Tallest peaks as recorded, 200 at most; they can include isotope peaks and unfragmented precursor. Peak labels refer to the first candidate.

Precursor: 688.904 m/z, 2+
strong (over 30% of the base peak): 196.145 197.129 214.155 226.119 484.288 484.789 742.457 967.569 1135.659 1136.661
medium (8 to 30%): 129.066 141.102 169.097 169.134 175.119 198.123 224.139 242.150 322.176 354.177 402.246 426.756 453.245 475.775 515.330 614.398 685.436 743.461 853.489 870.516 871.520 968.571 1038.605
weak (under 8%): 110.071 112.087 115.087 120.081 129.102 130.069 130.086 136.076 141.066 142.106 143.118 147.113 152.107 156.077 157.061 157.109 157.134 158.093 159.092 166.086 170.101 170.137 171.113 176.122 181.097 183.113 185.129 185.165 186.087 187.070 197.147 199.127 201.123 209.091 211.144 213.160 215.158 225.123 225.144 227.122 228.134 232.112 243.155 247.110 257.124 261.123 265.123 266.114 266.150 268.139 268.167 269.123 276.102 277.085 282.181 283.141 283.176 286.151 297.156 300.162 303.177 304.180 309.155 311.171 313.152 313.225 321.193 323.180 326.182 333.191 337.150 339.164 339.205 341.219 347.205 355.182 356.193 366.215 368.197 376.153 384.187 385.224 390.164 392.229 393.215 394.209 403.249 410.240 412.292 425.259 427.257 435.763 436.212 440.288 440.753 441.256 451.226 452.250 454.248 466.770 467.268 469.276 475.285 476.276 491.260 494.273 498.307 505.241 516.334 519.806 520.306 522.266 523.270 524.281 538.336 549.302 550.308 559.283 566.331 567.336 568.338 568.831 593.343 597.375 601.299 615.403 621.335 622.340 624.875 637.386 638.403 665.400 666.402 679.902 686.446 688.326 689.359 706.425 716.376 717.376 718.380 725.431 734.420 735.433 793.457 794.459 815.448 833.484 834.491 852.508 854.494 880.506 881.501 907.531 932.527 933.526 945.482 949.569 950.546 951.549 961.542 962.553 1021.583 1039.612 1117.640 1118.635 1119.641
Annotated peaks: 175.119 = y1 +R | 303.177 = y2 +Q | 402.246 = y3 +V | 515.330 = y4 +L | 614.398 = y5 +V | 685.436 = y6 +A | 742.457 = y7 +G | 870.516 = y8 +Q | 435.763 = y8²⁺ | 967.569 = y9 +P | 484.288 = y9²⁺ | 1038.605 = y10 +A | 519.806 = y10²⁺ | 1135.659 = y11 +P | 568.338 = y11²⁺ | 624.875 = y12²⁺ +I | 242.150 = b2 +QI | 339.205 = b3 +P | 410.240 = b4 +A | 157.109 = y1-H2O | 158.093 = y1-NH3 | 286.151 = y2-NH3 | 498.307 = y4-NH3 | 597.375 = y5-NH3 | 725.431 = y7-NH3 | 853.489 = y8-NH3 | 950.546 = y9-NH3 | 475.775 = y9-NH3²⁺ | 1021.583 = y10-NH3 | 1118.635 = y11-NH3 | 224.139 = b2-H2O | 225.123 = b2-NH3 | 321.193 = b3-H2O | 322.176 = b3-NH3 | 392.229 = b4-H2O | 393.215 = b4-NH3 | 214.155 = a2 | 679.902 = parent-H2O²⁺ | 129.066 = int(GA) | 141.102 = int(PA-CO) | 143.118 = int(AV-CO) | 169.097 = int(PA) | 171.113 = int(AV) | 185.165 = int(VL-CO) | 186.087 = int(QG) | 198.123 = int(PQ-CO) | 211.144 = int(IP) | 213.160 = int(VL) | 226.119 = int(PQ) | 228.134 = int(VQ) | 257.124 = int(QGA) | 266.150 = int(PAP) | 282.181 = int(IPA) | 283.141 = int(PQG) | 297.156 = int(APQ) | 341.219 = int(LVQ) | 354.177 = int(APQG) | 356.193 = int(QGAV) | 394.209 = int(PAPQ) | 440.288 = int(VLVQ) | 451.226 = int(PAPQG) | 453.245 = int(PQGAV) | 522.266 = int(PAPQGA) | 566.331 = int(PQGAVL) | 112.087 = imm(R-NH3) | 130.069 = int(GA) 13C | 142.106 = int(PA-CO) 13C | 170.101 = int(PA) 13C | 176.122 = y1 13C | 199.127 = int(PQ-CO) 13C | 215.158 = a2 13C | 225.144 = b2-H2O 13C | 227.122 = int(PQ) 13C | 243.155 = b2 13C | 304.180 = y2 13C | 323.180 = b3-NH3 13C | 355.182 = int(APQG) 13C | 403.249 = y3 13C | 454.248 = int(PQGAV) 13C | 476.276 = y9-NH3²⁺ 13C | 484.789 = y9²⁺ 13C | 516.334 = y4 13C | 520.306 = y10²⁺ 13C | 523.270 = int(PAPQGA) 13C | 567.336 = int(PQGAVL) 13C | 615.403 = y5 13C | 686.446 = y6 13C | 743.461 = y7 13C | 854.494 = y8-NH3 13C | 871.520 = y8 13C | 951.549 = y9-NH3 13C | 968.571 = y9 13C | 1039.612 = y10 13C | 1119.641 = y11-NH3 13C | 1136.661 = y11 13C
Putative peptide: QIPAPQGAVLVQR
Confidence: 0.99
PTMs: none; Chemical formula: C61H105N19O17; Matched intensity: 81%; Bond coverage: 12 of 12

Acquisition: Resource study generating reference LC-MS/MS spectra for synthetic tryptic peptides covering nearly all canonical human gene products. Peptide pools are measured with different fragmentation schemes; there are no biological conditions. Precursors were fragmented using HCD. Source: synthetic peptides.